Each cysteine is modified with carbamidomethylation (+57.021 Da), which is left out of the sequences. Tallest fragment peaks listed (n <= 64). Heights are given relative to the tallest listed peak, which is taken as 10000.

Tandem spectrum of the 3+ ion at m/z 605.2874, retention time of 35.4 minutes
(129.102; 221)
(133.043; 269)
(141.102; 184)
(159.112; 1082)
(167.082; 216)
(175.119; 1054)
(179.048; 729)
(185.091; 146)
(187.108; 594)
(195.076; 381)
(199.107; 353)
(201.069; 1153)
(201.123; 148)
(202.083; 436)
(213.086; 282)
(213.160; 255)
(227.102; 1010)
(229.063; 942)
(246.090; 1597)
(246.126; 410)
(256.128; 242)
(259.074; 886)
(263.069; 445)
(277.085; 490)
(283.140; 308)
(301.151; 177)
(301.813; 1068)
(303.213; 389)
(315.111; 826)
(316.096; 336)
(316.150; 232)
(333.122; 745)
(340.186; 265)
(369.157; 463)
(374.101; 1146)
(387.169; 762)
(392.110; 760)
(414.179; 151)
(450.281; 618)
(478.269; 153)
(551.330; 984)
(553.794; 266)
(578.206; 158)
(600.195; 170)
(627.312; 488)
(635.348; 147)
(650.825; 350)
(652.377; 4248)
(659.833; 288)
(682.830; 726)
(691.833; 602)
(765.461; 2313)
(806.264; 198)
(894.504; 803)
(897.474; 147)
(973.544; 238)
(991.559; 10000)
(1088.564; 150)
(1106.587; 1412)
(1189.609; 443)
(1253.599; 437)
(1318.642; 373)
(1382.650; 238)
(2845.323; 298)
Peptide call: MNSVEM(ox)DPEITTFKR
Confidence: confident, 99%
Modified residues: oxidation on M6 | Molecular formula: C76H124N20O27S2 | Calculated monoisotopic mass: 1812.8386 Da | Mass error: +1.0 ppm | Matched intensity: 81% | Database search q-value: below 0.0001 | Order not shown by the fragments: M1-N2
Ions assigned:
ion	m/z
y1 +R	175.119
y2 +K	303.213
y3 +F	450.281
y4 +T	551.330
y5 +T	652.377
y6 +I	765.461
y7 +E	894.504
y8 +P	991.559
y9 +D	1106.587
y9²⁺	553.794
y10²⁺ +M(ox)	627.312
y11 +E	1382.650
y11²⁺	691.833
b2 +MN	246.090
b3 +S	333.122
y5-NH3	635.348
y8-H2O	973.544
y9-H2O	1088.564
y11-CH4SO²⁺	659.833
y11-H2O²⁺	682.830
b2-NH3	229.063
b3-H2O	315.111
b3-NH3	316.096
b4-H2O	414.179
b7-NH3	806.264
internal SV-CO	159.112
internal DP-CO	185.091
internal SV	187.108
internal PE-CO	199.107
internal NS	202.083
internal DP	213.086
internal PE	227.102
internal EM(ox)-H2O	259.074
internal M(ox)D	263.069
internal EM(ox)	277.085
internal NSV-H2O	283.140
internal NSV	301.151
internal SVE	316.150
internal PEI	340.186
internal EM(ox)D-H2O	374.101
internal EM(ox)D	392.110

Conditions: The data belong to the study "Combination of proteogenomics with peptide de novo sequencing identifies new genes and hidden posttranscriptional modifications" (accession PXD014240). In terms of species, the sample is from Sordaria macrospora. Experimental condition: strain: R19027 (wild type); genotype: wild type; genome: PRJNA391581; material: mycelium; time: 7 days; medium: BMM liquid medium; method: trypsin digestion, pH 8. The protein sample was treated with trypsin for digestion.